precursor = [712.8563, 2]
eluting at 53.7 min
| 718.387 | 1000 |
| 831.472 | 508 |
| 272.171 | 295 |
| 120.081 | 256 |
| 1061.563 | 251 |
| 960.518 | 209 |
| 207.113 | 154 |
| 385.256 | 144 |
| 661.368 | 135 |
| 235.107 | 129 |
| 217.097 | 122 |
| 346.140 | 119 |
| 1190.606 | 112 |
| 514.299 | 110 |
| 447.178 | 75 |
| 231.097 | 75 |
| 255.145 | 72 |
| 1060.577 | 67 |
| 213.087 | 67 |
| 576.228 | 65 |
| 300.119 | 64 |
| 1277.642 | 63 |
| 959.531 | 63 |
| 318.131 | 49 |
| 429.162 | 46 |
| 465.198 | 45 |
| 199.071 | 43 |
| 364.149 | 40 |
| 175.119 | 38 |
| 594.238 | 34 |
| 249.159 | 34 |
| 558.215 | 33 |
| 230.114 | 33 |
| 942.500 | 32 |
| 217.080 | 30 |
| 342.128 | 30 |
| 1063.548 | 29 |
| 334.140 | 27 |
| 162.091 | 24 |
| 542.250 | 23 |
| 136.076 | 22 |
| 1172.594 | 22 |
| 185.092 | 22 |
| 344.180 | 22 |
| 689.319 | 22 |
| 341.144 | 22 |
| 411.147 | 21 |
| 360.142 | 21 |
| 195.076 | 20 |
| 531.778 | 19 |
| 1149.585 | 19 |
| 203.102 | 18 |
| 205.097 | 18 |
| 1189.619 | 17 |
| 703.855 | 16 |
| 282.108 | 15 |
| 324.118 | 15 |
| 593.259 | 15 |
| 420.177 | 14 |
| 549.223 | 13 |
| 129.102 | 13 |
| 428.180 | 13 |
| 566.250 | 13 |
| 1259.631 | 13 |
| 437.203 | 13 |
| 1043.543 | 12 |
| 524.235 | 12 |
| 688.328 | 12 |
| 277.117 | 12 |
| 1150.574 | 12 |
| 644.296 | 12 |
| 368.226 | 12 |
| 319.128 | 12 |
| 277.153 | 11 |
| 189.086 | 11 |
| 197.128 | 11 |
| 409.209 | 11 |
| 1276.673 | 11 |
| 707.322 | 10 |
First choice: FSETQ[Deamidated]IGFEIPR
Posterior probability: 99%
Not ruled out: none
Modifications: deamidation on Q5; Monoisotopic mass: 1423.6983 Da; Error: -0.2 ppm; Share of listed intensity explained: 85%; Bond coverage: 11 of 11; Species: Homo sapiens; Order not shown by the fragments: none
Marked peaks: y1 at 175.119; y2 at 272.171; y3 at 385.256; y4 at 514.299; y5 at 661.368; y6 at 718.387; y7 at 831.472; y8 at 960.518; y9 at 1061.563; y10 at 1190.606; y11 at 1277.642; b2 at 235.107; b3 at 364.149; b4 at 465.198; b5 at 594.238; b6 at 707.322; y2-NH3 at 255.145; y3-NH3 at 368.226; y8-H2O at 942.500; y9-H2O at 1043.543; y10-H2O at 1172.594; y11-H2O at 1259.631; b2-H2O at 217.097; b3-H2O at 346.140; b5-H2O at 576.228; b6-H2O at 689.319; a2 at 207.113; a4 at 437.203; parent-H2O++ at 703.855; int(SE-CO) at 189.086; int(SE-H2O) at 199.071; int(ET-CO) at 203.102; int(GF) at 205.097; int(ET-H2O) at 213.087; int(SE) at 217.080; int(ET) at 231.097; int(FE) at 277.117; int(SET-H2O) at 300.119; int(SET) at 318.131; int(GFE) at 334.140; int(ETQ[Deamidated]-H2O) at 342.128; int(TQ[Deamidated]I) at 344.180; int(ETQ[Deamidated]) at 360.142; imm. F at 120.081

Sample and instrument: The sample derives from Homo sapiens. The proteins had been digested by trypsin. The experiment used HCD for fragmentation.